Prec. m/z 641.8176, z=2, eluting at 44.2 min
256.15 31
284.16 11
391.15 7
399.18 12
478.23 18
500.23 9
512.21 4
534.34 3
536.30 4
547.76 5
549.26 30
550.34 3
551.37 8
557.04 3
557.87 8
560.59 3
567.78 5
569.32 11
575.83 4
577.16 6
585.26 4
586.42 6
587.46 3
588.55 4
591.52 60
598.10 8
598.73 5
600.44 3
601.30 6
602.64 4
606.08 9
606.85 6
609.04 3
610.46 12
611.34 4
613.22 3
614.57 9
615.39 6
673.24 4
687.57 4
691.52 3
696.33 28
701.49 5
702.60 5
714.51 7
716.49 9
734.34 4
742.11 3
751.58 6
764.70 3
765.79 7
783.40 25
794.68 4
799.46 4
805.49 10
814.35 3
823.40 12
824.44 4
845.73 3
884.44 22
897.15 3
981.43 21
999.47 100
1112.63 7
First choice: (cam)-LLDTSFASSER - highly likely, 85% / something else - less likely, 15%
Monoisotopic mass: 1281.6201 Da
Precursor error: +0.4 ppm
Share of listed intensity explained: 55%
Bond coverage: 8 of 10
Order not shown by the fragments: S9-R11
Annotation: 391.15 is y3; 478.23 is y4; 549.26 is y5; 696.33 is y6; 783.40 is y7; 884.44 is y8; 999.47 is y9; 1112.63 is y10; 284.16 is b2; 399.18 is b3; 500.23 is b4; 734.34 is b6; 805.49 is b7; 981.43 is y9-18; 569.32 is b5-18; 716.49 is b6-18; 256.15 is a2; 550.34 is y5 isotope

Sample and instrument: The study covers Mus musculus and Rattus norvegicus. Recorded for this sample: material: brain membrane fraction; treatment: affinity purification with anti-RTN4R; method: Orbitrap Elite, CID top10. The digestion used trypsin. Low-resolution MS/MS; allow 0.5 m/z on fragment masses.